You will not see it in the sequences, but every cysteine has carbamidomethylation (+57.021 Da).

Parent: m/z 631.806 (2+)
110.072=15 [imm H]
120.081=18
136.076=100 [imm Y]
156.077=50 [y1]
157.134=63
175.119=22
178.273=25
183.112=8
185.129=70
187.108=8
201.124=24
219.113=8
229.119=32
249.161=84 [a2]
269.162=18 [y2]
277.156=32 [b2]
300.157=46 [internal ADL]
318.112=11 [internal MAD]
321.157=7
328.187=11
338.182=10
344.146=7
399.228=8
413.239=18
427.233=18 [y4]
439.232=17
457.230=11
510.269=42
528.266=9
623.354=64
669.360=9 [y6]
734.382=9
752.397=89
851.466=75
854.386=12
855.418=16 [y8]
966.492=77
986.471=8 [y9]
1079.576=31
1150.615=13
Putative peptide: IYMADLESALH
Estimated confidence: 0.99
Modifications: none
Molecular formula: C56H87N13O18S
Monoisotopic mass: 1261.6013 Da
Share of listed intensity explained: 34%
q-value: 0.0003
Species: Homo sapiens
Observed mass: 1261.597 Da
Cleavage: one end was not made by the enzyme

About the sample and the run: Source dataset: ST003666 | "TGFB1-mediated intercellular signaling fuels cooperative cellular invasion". The sample analysed here came from Homo sapiens. The digest was prepared with trypsin. Instrument and fragmentation method: Thermo Orbitrap Fusion Lumos Tribrid, HCD.